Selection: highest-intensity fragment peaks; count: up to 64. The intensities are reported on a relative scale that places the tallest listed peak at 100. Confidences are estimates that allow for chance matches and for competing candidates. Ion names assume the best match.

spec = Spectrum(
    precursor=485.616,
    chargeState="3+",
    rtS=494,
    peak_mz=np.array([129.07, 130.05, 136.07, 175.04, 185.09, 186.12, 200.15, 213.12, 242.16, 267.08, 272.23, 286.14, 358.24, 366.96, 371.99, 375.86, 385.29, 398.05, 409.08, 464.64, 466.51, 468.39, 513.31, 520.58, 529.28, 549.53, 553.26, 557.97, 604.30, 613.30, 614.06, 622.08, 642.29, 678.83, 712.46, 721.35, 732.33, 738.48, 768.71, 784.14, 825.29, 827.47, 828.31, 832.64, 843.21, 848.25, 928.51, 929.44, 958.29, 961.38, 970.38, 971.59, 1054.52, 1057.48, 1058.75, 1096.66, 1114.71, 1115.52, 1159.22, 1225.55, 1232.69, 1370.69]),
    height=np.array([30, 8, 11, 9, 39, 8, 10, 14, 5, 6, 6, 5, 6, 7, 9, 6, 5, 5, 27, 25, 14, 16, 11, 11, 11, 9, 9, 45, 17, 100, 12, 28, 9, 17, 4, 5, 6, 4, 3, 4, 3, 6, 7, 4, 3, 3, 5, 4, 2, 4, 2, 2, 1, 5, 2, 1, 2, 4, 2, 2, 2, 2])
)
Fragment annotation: 613.30 y(11)-NH3++ or y(11)-H2O++, 557.97 y(10)++, 185.09 a(2), 622.08 y(11)++, 409.08 y(11)-H2O+++, 464.64 y(8)++, 678.83 y(12)++, 213.12 b(2), 513.31 y(4), 520.58 y(9)-H2O++ or y(9)-NH3++, 529.28 y(9)++, 175.04 y(1), 642.29 y(5), 827.47 y(7), 272.23 y(2), 928.51 y(8), 385.29 y(3), 1057.48 y(9), 929.44 y(8) isotope, 1114.71 y(10)
Best candidate: VLQGETGKEKLPR, 0.99
Modifications: none | Share of listed intensity explained: 59% | Precursor neutral mass: 1453.826 Da

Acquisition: The sample comes from Xenopus laevis. Sample details: material: egg extract; extract: biotinylated H3.3 N-terminal tail peptide pull-down, streptavidin beads. The proteins underwent trypsin digestion. MS instrument: Orbitrap Fusion | fragmentation: HCD. Expect fragment mass errors of up to 0.5 m/z.